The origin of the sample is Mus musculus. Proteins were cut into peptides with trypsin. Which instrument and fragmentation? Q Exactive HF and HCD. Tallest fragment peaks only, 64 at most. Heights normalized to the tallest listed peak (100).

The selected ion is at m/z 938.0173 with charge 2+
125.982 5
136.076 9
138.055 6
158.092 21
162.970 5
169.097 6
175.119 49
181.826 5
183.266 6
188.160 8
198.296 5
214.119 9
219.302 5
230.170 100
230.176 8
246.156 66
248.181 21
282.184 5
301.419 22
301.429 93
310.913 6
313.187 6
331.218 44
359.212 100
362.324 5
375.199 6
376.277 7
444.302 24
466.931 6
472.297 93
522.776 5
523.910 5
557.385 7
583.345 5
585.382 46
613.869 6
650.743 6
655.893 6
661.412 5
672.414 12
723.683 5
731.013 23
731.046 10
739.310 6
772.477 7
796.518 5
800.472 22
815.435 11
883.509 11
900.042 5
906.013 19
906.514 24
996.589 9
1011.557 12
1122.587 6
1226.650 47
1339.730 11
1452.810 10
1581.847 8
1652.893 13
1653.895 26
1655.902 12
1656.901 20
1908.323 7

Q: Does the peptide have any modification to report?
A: Yes. Present: a TMT 6/10/11-plex tag on the N-terminus and oxidation on M6.

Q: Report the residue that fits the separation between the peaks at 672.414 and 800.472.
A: Taking the difference yields 128.058, in agreement with glutamine (Q), residue mass 128.059.

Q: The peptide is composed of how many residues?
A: Its length is 14 residues.

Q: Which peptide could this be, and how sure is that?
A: (tmt)-ELISQM(ox)LQVNVEAR [firm]

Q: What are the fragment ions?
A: cleaved tag = 230.170, b1 = 359.212, b2 = 472.297, y2 = 246.156, y1 = 175.119, y11-64 = 1226.650, b3 = 585.382, a1 = 331.218, a2 = 444.302, precursor-64^2 13C = 906.514, b5 = 800.472, y1-17 = 158.092, precursor-64^2 = 906.013, y9-64 = 1011.557, b4 = 672.414, y12-64 = 1339.730, b6-64 = 883.509, y7 = 815.435, y13-64 = 1452.810, int. VN = 214.119, b7-64 = 996.589, a5 = 772.477, a3 = 557.385, y3 = 375.199, int. VNV = 313.187